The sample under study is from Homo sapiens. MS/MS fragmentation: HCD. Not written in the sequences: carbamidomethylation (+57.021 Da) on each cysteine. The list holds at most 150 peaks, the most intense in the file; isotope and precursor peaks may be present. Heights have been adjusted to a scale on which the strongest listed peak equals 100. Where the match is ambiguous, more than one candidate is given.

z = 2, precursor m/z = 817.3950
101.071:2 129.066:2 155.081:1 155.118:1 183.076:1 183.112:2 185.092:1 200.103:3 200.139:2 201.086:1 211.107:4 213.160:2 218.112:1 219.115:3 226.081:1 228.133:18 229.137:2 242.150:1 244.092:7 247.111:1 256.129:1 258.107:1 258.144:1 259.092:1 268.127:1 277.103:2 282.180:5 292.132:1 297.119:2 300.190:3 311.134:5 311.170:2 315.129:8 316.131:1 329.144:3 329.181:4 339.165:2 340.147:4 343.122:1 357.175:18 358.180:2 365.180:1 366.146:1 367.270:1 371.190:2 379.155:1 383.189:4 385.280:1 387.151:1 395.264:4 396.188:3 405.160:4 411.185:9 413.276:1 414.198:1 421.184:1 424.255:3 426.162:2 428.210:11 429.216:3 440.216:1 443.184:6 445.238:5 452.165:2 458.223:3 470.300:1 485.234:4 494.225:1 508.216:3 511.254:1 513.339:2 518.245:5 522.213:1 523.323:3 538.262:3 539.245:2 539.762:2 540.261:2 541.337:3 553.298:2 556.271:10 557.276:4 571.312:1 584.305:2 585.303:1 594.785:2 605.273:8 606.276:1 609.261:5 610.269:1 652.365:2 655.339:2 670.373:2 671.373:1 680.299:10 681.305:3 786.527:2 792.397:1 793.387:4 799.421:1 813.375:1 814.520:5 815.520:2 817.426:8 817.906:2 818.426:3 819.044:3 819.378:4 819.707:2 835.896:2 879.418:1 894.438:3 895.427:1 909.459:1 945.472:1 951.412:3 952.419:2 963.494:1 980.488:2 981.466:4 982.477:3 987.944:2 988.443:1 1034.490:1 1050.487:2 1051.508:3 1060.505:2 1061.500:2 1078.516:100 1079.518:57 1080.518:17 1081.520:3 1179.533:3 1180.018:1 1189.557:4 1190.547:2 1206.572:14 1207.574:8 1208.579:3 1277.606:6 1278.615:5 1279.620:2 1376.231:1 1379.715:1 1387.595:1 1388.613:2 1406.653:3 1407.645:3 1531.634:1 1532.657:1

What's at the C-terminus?
D (aspartate).

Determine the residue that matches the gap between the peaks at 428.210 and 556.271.
Gap 128.061: glutamine (Q), residue mass 128.059.

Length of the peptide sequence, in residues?
Number of residues: 15.

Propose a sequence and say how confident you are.
LNEAQPSTIATSMRD [99%]

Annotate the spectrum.
y3: 421.184
y4: 508.216
y5: 609.261
y6: 680.299
y7: 793.387
y8: 894.438
y9: 981.466
y10: 1078.516
y10 2+: 539.762
y11: 1206.572
y12: 1277.606
y13: 1406.653
b2: 228.133
b3: 357.175
b4: 428.210
b5: 556.271
y10-H2O: 1060.505
y10-NH3: 1061.500
y11-NH3: 1189.557
y11-H2O 2+: 594.785
b2-NH3: 211.107
b3-H2O: 339.165
b3-NH3: 340.147
b4-NH3: 411.185
b5-H2O: 538.262
b5-NH3: 539.245
a2: 200.139
a3: 329.181
int. EA-H2O: 183.076
int. PS: 185.092
int. AQ: 200.103
int. EA: 201.086
int. NE-H2O: 226.081
int. NE: 244.092
int. NEA-H2O: 297.119
int. EAQ-H2O: 311.134
int. NEA: 315.129
int. EAQ: 329.144
int. QPST: 414.198
int. NEAQ: 443.184
imm Q: 101.071
b2 M+1: 229.137
int. NEA M+1: 316.131
b3 M+1: 358.180
b4 M+1: 429.216
y10 2+ M+1: 540.261
b5 M+1: 557.276
y5 M+1: 610.269
y6 M+1: 681.305
y9 M+1: 982.477
y10 M+1: 1079.518
y10 M+2: 1080.518
y10 M+3: 1081.520
y11 M+1: 1207.574
y11 M+2: 1208.579
y12 M+1: 1278.615
y12 M+2: 1279.620
y13 M+1: 1407.645

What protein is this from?
Eukaryotic translation initiation factor 6 (EIF6, P56537), residues 224 to 238.